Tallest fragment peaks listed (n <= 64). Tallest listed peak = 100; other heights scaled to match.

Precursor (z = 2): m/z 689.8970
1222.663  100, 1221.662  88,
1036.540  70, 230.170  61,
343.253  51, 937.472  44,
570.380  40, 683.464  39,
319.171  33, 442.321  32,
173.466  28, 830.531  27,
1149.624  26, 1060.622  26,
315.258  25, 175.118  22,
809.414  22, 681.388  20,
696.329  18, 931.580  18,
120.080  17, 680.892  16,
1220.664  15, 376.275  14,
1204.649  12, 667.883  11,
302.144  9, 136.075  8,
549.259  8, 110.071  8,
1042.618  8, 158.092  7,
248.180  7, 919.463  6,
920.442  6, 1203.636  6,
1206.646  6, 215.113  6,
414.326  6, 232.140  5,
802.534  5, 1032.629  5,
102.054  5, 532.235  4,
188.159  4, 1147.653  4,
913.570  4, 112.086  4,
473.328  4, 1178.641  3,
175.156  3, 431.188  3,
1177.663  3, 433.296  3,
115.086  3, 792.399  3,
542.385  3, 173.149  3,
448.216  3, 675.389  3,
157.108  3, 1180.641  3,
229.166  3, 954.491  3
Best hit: [TMT6plex]-LVQLFTESGR, almost certain
Matched intensity: 65%; Cleavages seen: 9 of 9; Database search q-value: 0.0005; Source protein: TATA-binding protein-associated factor mot1 (CTHT_0026210, G0S6C0); Order not fixed by the main ion series: none
What each peak is: 1036.540 y(9), 230.170 cleaved tag, 343.253 b(1), 937.472 y(8), 570.380 b(3), 683.464 b(4), 319.171 y(3), 442.321 b(2), 830.531 b(5), 1060.622 b(7), 315.258 a(1), 175.118 y(1), 809.414 y(7), 681.388 precursor-NH3++, 696.329 y(6), 931.580 b(6), 120.080 immonium F, 680.892 precursor-H2O++, 302.144 y(3)-NH3, 549.259 y(5), 1042.618 b(7)-H2O, 158.092 y(1)-NH3, 919.463 y(8)-H2O, 920.442 y(8)-NH3, 215.113 y(2)-NH3, 414.326 a(2), 232.140 y(2), 802.534 a(5), 1032.629 a(7), 102.054 immonium E, 532.235 y(5)-NH3, 1147.653 b(8), 913.570 b(6)-H2O, 112.086 immonium R-NH3, 431.188 y(4)-NH3, 542.385 a(3), 448.216 y(4), 157.108 y(1)-H2O

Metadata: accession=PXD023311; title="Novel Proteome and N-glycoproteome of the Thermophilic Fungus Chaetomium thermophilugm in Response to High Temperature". The material is from Thermochaetoides thermophila. Conditions of this sample: strain: CGMCC 3.17990; material: mycelium; medium: CCM medium; time: 3 days growth; temperature: 30, 50 and 55 °C mixed in one TMT set; fraction: 5. The proteins underwent trypsin digestion. Instrument: Q Exactive Plus; fragmentation: HCD.